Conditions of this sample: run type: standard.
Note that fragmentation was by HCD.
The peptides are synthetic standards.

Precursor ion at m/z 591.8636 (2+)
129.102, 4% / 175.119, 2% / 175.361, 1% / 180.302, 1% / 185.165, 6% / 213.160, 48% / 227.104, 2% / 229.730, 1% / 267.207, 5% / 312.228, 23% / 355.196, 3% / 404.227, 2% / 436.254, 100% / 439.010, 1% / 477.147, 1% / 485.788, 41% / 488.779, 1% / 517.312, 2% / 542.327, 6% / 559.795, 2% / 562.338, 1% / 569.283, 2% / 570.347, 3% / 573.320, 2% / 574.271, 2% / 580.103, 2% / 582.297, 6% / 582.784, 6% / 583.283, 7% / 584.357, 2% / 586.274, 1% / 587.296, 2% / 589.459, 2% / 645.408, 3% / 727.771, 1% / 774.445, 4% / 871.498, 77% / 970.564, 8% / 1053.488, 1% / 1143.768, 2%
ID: VLVPEKLTQR (confidence 0.99)
Mods: none; Chemical formula: C53H95N15O15; Matched intensity: 85%; Precursor neutral mass: 1181.713 Da; Order taken from the database: T8-Q9
Matched peaks: {"y1": 175.119, "y3": 404.227, "y4": 517.312, "y5": 645.408, "y6": 774.445, "y7": 871.498, "y7++": 436.254, "y8": 970.564, "y8++": 485.788, "y9++": 542.327, "b2": 213.160, "b3": 312.228, "a2": 185.165, "int. PE": 227.104, "int. PEK": 355.196}